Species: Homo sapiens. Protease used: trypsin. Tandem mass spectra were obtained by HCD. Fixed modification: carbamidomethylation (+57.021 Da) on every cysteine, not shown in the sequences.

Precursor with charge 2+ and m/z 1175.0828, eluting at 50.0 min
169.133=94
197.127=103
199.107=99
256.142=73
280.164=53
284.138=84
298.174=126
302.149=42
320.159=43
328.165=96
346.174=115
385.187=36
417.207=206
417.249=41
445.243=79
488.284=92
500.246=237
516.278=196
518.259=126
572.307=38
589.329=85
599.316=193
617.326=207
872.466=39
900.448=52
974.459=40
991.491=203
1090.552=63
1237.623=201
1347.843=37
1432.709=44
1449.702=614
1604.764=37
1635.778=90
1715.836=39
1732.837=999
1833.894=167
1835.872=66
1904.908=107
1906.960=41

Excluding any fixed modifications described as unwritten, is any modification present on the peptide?
Modifications to report: none.

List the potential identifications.
1) VPTFATPWPDFVPRAGGENYK (prob. 99%)

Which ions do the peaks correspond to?
1732.837 is y15, 1449.702 is y13, 617.326 is b6, 417.207 is internal-PTFA, 991.491 is y9, 1237.623 is y11, 516.278 is b5, 599.316 is b6-H2O, 1833.894 is y16, 518.259 is internal-PTFAT, 298.174 is b3, 346.174 is internal-PTF, 1904.908 is y17, 197.127 is b2, 199.107 is internal-PT, 328.165 is internal-PTF-H2O, 169.133 is a2, 488.284 is a5, 1635.778 is y14, 589.329 is a6, 284.138 is internal-PW, 445.243 is b4, 256.142 is internal-PW-CO, 1090.552 is y10, 280.164 is b3-H2O, 900.448 is b8, 320.159 is internal-TFA, 302.149 is internal-TFA-H2O, 417.249 is a4, 974.459 is y9-NH3, 872.466 is a8, 385.187 is internal-TPW

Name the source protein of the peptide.
Thyroglobulin (TG, P01266), residues 2678 to 2698.